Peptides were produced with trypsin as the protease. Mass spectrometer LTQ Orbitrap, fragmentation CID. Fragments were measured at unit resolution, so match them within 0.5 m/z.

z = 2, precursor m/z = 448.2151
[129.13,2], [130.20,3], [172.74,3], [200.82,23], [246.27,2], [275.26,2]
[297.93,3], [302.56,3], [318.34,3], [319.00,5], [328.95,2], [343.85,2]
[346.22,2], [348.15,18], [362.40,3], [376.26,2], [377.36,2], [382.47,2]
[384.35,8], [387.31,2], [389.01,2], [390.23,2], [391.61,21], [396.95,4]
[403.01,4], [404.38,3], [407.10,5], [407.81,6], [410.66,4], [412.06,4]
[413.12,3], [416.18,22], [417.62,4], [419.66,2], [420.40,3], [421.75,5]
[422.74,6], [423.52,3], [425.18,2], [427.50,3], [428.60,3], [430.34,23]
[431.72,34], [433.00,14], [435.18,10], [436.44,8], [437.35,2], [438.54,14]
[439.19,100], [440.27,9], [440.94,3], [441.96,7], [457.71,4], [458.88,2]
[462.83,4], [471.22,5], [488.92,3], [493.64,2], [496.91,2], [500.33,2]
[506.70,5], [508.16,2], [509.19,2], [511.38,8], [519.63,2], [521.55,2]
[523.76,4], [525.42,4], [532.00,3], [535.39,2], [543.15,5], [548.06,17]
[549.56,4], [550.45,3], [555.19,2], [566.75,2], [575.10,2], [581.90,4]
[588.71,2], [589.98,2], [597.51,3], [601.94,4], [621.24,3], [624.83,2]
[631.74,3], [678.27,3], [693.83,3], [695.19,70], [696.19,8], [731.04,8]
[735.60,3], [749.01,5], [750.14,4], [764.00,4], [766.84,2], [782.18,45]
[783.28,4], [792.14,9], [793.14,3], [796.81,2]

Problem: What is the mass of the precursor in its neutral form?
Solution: 894.416 Da, from (m/z − 1.00728) × 2.

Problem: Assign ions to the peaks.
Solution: b2 = 200.82, b3 or y6++ = 348.15, y7++ = 391.61, y4-NH3 = 416.18, y4 = 433.00, prec-H2O++ = 439.19, y5 = 548.06, b6 = 621.24, y6 = 695.19, y6 isotope = 696.19, b7-H2O = 731.04, y7 = 782.18, y7 isotope = 783.28

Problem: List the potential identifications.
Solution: LSM[Oxidation]DSAQK
Chance of being right: 99%

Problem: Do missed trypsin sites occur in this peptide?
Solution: No missed sites.